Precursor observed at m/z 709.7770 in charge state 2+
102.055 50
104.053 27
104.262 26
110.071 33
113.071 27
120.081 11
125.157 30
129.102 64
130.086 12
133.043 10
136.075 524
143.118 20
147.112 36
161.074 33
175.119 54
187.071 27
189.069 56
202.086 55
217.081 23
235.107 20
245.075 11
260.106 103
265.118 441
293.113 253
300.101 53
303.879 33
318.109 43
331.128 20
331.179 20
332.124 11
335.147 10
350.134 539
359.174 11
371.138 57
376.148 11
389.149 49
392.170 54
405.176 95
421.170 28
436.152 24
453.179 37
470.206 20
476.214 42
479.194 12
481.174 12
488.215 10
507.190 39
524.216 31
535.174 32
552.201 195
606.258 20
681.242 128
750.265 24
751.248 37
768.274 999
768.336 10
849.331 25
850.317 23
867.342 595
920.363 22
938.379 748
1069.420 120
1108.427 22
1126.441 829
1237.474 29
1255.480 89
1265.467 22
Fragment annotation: 175.12 -> y(1) +R; 335.15 -> y(2) +C[Carbamidomethyl]; 392.17 -> y(3) +G; 552.20 -> y(4) +C[Carbamidomethyl]; 681.24 -> y(5) +E; 768.27 -> y(6) +S; 938.38 -> y(8) +AV; 1069.42 -> y(9) +M; 1126.44 -> y(10) +G; 1255.48 -> y(11) +E; 293.11 -> b(2) +YE; 350.13 -> b(3) +G; 481.17 -> b(4) +M; 535.17 -> y(4)-NH3; 750.27 -> y(6)-H2O; 751.25 -> y(6)-NH3; 850.32 -> y(7)-NH3; 920.36 -> y(8)-H2O; 1108.43 -> y(10)-H2O; 1237.47 -> y(11)-H2O; 332.12 -> b(3)-H2O; 265.12 -> a(2); 453.18 -> a(4); 161.07 -> int. GM-CO; 187.07 -> int. EG; 189.07 -> int. GM; 217.08 -> int. SE; 260.11 -> int. GMA; 300.10 -> int. EGM-H2O; 318.11 -> int. EGM; 359.17 -> int. GMAV; 389.15 -> int. EGMA; 102.06 -> imm(E); 104.05 -> imm(M); 133.04 -> imm(C(cam)); 136.08 -> imm(Y)
Match: YEGMAVSEC[Carbamidomethyl]GC[Carbamidomethyl]R [confident]
Monoisotopic mass: 1417.5425 Da | Precursor mass error: -2.1 ppm | Bonds covered: 10 of 11 | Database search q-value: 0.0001 | Protein match: Bone morphogenetic protein 10 (BMP10, O95393) | Observed mass: 1417.539 Da | Order not shown by the fragments: A5-V6

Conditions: This sample is of Homo sapiens origin. The sample: material: right atrium biopsy; clinical group: mitral valve regurgitation; fraction: 3. The protein sample was treated with trypsin for digestion. For these measurements the instrument was Q Exactive and fragmentation was done by HCD.